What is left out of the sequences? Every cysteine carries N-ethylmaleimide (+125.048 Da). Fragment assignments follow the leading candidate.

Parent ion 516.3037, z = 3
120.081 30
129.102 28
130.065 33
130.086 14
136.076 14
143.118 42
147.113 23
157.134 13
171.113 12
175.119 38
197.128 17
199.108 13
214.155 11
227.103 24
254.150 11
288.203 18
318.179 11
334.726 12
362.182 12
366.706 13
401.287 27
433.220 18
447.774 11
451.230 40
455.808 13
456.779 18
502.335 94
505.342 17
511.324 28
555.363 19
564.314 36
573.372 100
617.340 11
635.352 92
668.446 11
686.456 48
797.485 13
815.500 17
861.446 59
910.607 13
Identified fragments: y1 175.12, y2 288.20, y3 401.29, y4 502.34, y5 573.37, y6 686.46, y7 815.50, y8^2+ 456.78, b4 451.23, b5 564.31, b6 635.35, b6^2+ 318.18, b7^2+ 366.71, b8 861.45, y5-H2O 555.36, y6-H2O 668.45, y6-H2O^2+ 334.73, y7-H2O 797.49, y8-H2O^2+ 447.77, b3-H2O 362.18, b4-H2O 433.22, b6-H2O 617.34, internal PE-CO 199.11, internal PE 227.10
Suggested sequence: (ac)-LSHAIAPELATLLR - good
Modified residues: acetylation on the N-terminus
Molecular formula: C70H119N19O20
Cleavages seen: 10 of 13
Source protein: Sterol regulatory element-binding protein cleavage-activating protein (SCAP, A1Z6J2)
Taxon: Drosophila melanogaster
Observed mass: 1545.889 Da

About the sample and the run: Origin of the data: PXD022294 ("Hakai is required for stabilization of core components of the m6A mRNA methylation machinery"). The analysed material came from Drosophila melanogaster. Sample details: strain: S2R+; material: cells; genotype: control knockdown (lacZ dsRNA). The peptides come from proteins digested with trypsin. The spectra come from Q Exactive Plus, and fragmentation was by HCD.